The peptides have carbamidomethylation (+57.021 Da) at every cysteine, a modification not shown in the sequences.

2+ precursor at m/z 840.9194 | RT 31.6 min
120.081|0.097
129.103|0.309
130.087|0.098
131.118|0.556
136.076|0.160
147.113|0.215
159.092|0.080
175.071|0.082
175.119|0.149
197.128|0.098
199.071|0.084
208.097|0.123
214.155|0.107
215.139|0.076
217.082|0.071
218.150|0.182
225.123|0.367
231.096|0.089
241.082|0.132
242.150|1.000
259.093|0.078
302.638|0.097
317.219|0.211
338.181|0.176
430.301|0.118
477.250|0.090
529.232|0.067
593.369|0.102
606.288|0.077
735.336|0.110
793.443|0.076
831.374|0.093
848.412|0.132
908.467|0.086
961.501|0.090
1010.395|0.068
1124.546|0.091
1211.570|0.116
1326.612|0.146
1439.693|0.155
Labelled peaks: y1-H2O = 129.103, y1-NH3 = 130.087, Y immonium = 136.076, y1 = 147.113, internal SS = 175.071, internal SE-H2O = 199.071, a2 = 214.155, internal SE = 217.082, y2 = 218.150, b2-NH3 = 225.123, b2 = 242.150, y3 = 317.219, y4 = 430.301, y5 = 593.369, y11++ = 606.288, y7 = 793.443, y8 = 908.467, y10 = 1124.546, y11 = 1211.570, y12 = 1326.612, y13 = 1439.693
Potential peptides:
1. LQLDSSEDAEYIVAK: 99%
Mass error: -0.7 ppm
Intensity explained: 62%
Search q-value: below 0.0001
Protein: 26S proteasome regulatory subunit RPN3 (EmuJ_000395500, A0A068Y3Q4)
Protein positions: 390-404
Precursor neutral mass: 1679.824 Da
Order not fixed by the main ion series: L1-Q2, S6-E7, A9-E10

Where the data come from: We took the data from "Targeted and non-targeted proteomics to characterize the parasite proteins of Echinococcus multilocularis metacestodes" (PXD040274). The analysed material came from Echinococcus multilocularis. Conditions of this sample: material: metacestode vesicle tissue; method: nanoLC C18, Q Exactive, data-dependent label-free. Enzyme used for proteolysis: trypsin. For these spectra the fragmentation method was HCD.